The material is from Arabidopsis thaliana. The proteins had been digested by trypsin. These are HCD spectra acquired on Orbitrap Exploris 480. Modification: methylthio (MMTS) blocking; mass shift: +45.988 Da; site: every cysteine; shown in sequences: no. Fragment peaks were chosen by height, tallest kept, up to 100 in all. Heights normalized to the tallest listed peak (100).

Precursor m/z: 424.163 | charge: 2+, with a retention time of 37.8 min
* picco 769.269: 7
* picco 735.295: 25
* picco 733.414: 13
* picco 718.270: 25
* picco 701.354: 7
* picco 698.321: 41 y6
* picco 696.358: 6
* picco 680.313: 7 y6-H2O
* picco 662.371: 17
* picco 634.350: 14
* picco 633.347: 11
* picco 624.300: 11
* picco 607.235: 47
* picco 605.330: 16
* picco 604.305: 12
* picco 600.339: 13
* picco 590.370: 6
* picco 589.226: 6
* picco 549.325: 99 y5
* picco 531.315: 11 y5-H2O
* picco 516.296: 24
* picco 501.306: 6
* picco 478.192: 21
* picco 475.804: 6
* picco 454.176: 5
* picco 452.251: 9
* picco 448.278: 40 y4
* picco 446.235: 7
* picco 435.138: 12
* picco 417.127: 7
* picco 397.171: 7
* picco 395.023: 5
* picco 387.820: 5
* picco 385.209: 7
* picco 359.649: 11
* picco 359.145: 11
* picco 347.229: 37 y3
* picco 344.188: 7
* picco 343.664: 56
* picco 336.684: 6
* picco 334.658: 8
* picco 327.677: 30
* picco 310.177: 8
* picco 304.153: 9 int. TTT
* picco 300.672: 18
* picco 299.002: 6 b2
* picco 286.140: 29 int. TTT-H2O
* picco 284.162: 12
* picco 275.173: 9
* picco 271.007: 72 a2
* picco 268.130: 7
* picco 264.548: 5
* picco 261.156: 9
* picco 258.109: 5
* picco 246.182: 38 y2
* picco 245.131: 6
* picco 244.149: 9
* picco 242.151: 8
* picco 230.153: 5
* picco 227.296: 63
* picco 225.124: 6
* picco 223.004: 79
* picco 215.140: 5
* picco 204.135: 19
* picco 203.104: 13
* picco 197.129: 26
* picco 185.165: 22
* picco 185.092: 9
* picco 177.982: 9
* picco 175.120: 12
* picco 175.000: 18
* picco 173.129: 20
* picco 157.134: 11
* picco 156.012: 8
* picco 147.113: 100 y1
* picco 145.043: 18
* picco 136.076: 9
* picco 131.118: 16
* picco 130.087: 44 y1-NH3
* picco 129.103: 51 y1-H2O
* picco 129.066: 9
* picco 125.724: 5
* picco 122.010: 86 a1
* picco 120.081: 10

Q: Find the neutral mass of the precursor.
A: Take the m/z, subtract 1.00728, multiply what remains by 2, and you get 846.311 Da.

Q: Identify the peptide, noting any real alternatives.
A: CCTTTVK
Est. probability: 0.99

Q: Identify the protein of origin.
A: Probable sucrose-phosphatase 1 (SPP1, Q9C8J4), residues 385 to 391; it is shared, with other genes numbering 6.

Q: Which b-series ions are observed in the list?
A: b2.

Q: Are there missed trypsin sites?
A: No site was missed.